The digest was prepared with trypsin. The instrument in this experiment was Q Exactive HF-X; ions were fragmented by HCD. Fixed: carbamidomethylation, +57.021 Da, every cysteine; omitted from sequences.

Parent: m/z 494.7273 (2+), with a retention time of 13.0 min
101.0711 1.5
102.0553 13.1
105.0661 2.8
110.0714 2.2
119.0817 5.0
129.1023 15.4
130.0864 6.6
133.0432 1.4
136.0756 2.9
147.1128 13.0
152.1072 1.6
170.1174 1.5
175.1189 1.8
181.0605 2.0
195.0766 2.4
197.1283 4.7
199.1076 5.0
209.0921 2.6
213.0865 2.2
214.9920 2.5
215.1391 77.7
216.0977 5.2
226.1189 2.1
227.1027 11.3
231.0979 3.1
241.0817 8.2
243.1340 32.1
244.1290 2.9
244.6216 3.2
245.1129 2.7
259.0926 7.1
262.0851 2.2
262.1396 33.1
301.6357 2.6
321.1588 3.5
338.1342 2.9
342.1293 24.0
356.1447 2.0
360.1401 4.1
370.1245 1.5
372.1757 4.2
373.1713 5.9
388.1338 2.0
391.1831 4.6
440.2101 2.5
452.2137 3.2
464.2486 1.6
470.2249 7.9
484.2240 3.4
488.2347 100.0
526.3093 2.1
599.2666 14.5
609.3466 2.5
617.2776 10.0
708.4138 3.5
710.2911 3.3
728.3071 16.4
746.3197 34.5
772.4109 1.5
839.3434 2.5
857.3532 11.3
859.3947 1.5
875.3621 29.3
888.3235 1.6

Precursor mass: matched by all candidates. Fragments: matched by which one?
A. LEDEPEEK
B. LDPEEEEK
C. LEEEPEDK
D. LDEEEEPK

Answer: C

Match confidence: firm, 99%
Fragment annotation: 147.11 -> y1; 262.14 -> y2; 391.18 -> y3; 488.23 -> y4; 244.62 -> y4++; 617.28 -> y5; 746.32 -> y6; 875.36 -> y7; 243.13 -> b2; 372.18 -> b3; 129.10 -> y1-H2O; 130.09 -> y1-NH3; 244.13 -> y2-H2O; 245.11 -> y2-NH3; 373.17 -> y3-H2O; 470.22 -> y4-H2O; 599.27 -> y5-H2O; 728.31 -> y6-H2O; 857.35 -> y7-H2O; 215.14 -> a2; 199.11 -> int(EP-CO); 209.09 -> int(EP-H2O); 227.10 -> int(EP); 231.10 -> int(EE-CO); 241.08 -> int(EE-H2O); 259.09 -> int(EE); 338.13 -> int(EEP-H2O); 342.13 -> int(PED); 356.14 -> int(EEP); 370.12 -> int(EEE-H2O); 388.13 -> int(EEE); 102.06 -> immonium E